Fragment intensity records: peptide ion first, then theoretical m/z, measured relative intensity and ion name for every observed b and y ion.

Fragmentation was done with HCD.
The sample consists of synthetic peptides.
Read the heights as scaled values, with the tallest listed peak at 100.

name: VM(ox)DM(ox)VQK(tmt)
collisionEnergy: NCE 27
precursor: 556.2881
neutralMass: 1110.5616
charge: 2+
mz: [504.334, 865.465, 376.276, 603.403, 247.111, 509.173, 362.138, 608.242, 506.754]
intensity: [100, 91, 56, 51, 46, 41, 39, 30, 28]
ann: ["y2", "y5", "y1", "y3", "b2", "b4", "b3", "b5", "y6++"]

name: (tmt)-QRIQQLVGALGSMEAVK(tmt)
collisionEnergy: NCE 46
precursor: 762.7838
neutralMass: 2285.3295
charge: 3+
mz: [376.276, 576.856, 442.269, 498.811, 546.381, 475.344, 612.375, 548.345, 697.427, 378.240, 675.424, 883.531, 755.473, 358.229, 627.414, 806.464, 1152.705, 514.330, 668.917, 996.615, 893.496]
intensity: [100, 68, 59, 48, 39, 36, 30, 25, 17, 16, 16, 15, 14, 9, 7, 7, 7, 6, 6, 6, 5]
ann: ["y1", "b8++", "b5++", "b6++", "y3", "y2", "b9++", "b7++", "b11++", "b4++", "y4", "b5", "b4", "b1", "b3", "y5", "b8", "b2", "b10++", "b6", "y6"]

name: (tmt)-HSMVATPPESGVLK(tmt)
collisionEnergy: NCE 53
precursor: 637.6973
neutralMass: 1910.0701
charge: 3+
mz: [454.261, 585.302, 367.229, 376.276, 489.360, 684.370, 227.634, 732.482, 755.407, 645.450, 293.154, 184.118, 588.428, 861.524, 342.689, 958.577]
intensity: [100, 64, 63, 56, 43, 24, 18, 12, 9, 8, 6, 5, 5, 5, 3, 2]
ann: ["b2", "b3", "b1", "y1", "y2", "b4", "b2++", "y5", "b5", "y4", "b3++", "b1++", "y3", "y6", "b4++", "y7"]

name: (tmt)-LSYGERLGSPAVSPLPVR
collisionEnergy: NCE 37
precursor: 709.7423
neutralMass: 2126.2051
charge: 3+
mz: [175.119, 773.925, 878.993, 935.567, 680.875, 668.409, 892.986, 581.377, 468.261, 730.409, 343.254, 371.240, 1079.621, 674.907, 596.830, 767.477, 1192.705, 779.414, 977.054, 430.286, 593.350, 650.371, 822.451, 838.515, 849.470, 1022.599, 553.314, 767.939, 291.192, 927.520, 484.324, 524.803, 645.356, 1546.843, 274.187, 334.708, 739.428, 1360.742, 1459.811]
intensity: [100, 69, 55, 53, 47, 44, 42, 37, 36, 31, 30, 27, 27, 25, 23, 23, 22, 21, 20, 18, 18, 17, 16, 16, 10, 9, 7, 7, 4, 4, 3, 3, 3, 3, 2, 2, 2, 2, 2]
ann: ["y1", "b13++", "b15++", "y9", "b11++", "y6", "y17++", "y5", "b6++", "b12++", "b1", "y3", "y11", "y13++", "b9++", "y7", "y12", "b5", "b17++", "b2", "b3", "b4", "b14++", "y8", "y16++", "y10", "b8++", "y15++", "y5++", "b16++", "y4", "b7++", "b10++", "b13", "y2", "y6++", "y14++", "b11", "b12"]

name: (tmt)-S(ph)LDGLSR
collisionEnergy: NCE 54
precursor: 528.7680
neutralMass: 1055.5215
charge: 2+
mz: [432.257, 175.119, 397.169, 262.151, 547.283, 375.235, 660.367, 625.280, 682.301]
intensity: [100, 87, 18, 15, 7, 3, 3, 2, 2]
ann: ["y4", "y1", "b1", "y2", "y5", "y3", "y6", "b3", "b4"]

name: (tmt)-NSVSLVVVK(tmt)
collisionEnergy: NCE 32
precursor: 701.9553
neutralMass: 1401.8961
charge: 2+
mz: [829.498, 376.276, 574.413, 928.567, 475.344, 873.597, 730.430, 530.314, 431.245, 617.346, 673.481, 1027.635, 344.213, 1059.698, 786.565, 972.665]
intensity: [100, 96, 78, 75, 74, 74, 73, 58, 53, 52, 51, 44, 42, 29, 27, 23]
ann: ["b6", "y1", "y3", "b7", "y2", "y6", "b5", "b3", "b2", "b4", "y4", "b8", "b1", "y8", "y5", "y7"]

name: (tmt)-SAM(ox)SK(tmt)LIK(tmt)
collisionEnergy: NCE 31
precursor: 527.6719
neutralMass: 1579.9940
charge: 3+
mz: [376.276, 480.355, 523.871, 603.370, 489.360, 490.286, 546.828, 632.907, 317.202, 597.388, 388.239]
intensity: [100, 100, 55, 51, 45, 42, 42, 42, 26, 16, 14]
ann: ["y1", "y4++", "y5++", "b7++", "y2", "b5++", "b6++", "y7++", "b1", "y6++", "b2"]

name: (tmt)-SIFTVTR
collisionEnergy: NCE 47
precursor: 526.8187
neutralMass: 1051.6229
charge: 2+
mz: [175.119, 430.286, 577.355, 317.202, 678.402, 276.167, 623.351, 375.235, 476.283, 736.435, 777.471]
intensity: [100, 95, 78, 76, 53, 19, 17, 10, 10, 6, 3]
ann: ["y1", "b2", "b3", "b1", "b4", "y2", "y5", "y3", "y4", "y6", "b5"]

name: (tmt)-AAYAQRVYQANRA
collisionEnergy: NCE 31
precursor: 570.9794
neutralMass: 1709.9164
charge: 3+
mz: [445.756, 722.358, 640.851, 535.308, 606.345, 733.391, 559.295, 576.822, 676.370, 821.426, 431.236, 705.865, 372.244, 734.403, 301.207, 361.683, 495.290, 360.199, 489.267, 670.347]
intensity: [100, 100, 88, 75, 75, 75, 63, 63, 63, 63, 50, 50, 38, 38, 25, 25, 25, 12, 12, 12]
ann: ["b6++", "y6", "b9++", "b3", "b4", "b11++", "y5", "b8++", "b10++", "y7", "y4", "y12++", "b2", "b5", "b1", "y6++", "b7++", "y3", "y8++", "y11++"]

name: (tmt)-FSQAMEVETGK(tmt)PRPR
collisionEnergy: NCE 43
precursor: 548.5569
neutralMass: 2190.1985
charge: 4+
mz: [592.329, 663.366, 464.271, 377.239, 585.351, 634.885, 520.830, 699.407, 272.172, 794.407, 347.556, 923.449, 423.593, 525.326, 175.119, 470.306, 764.927, 510.287, 263.166, 466.607, 800.446, 390.570, 441.795, 533.966, 907.991, 313.873, 1040.653]
intensity: [100, 87, 45, 32, 27, 26, 25, 21, 18, 17, 16, 13, 11, 10, 9, 8, 8, 5, 4, 4, 4, 3, 2, 2, 2, 1, 1]
ann: ["b3", "b4", "b2", "b1", "y8++", "y9++", "y7++", "y10++", "y2", "b5", "y7+++", "b6", "y9+++", "y4", "y1", "y6++", "y11++", "y11+++", "y4++", "y10+++", "y12++", "y8+++", "y5++", "y12+++", "y14++", "y6+++", "y7"]